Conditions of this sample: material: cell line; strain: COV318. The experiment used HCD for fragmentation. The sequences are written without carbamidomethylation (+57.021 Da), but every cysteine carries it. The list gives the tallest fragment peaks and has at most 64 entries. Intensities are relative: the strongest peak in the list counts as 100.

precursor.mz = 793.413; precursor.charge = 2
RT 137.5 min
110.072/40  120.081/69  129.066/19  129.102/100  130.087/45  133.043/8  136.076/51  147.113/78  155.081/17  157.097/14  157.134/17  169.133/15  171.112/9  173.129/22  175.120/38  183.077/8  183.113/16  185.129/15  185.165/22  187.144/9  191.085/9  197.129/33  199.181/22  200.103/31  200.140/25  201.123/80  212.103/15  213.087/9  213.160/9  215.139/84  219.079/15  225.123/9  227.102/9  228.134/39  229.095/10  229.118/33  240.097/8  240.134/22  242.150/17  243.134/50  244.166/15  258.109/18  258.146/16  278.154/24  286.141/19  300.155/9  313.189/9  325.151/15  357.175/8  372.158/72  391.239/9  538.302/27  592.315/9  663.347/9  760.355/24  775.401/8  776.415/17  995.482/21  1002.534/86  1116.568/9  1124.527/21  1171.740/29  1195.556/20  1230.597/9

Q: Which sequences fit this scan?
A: EILNNPELACTLAK
Reliability: very likely, 90%
Alternatives: none

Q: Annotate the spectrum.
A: y1-H2O = 129.102, y1-NH3 = 130.087, Imm-C(cam) = 133.043, y1 = 147.113, y2-H2O = 200.140, y2-NH3 = 201.123, a2 = 215.139, b2-H2O = 225.123, b2 = 243.134, y5 = 592.315, y6 = 663.347, y9 = 1002.534, y10 = 1116.568, y11 = 1230.597

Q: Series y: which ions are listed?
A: y1, y5, y6, y9, y10 and y11.

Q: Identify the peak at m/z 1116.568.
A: That's y10 at m/z 1116.568, in other words the last 10 residues (NPELACTLAK), charge 1+.

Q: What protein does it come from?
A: 14-3-3 protein theta (YWHAQ, P27348), residues 180 to 193.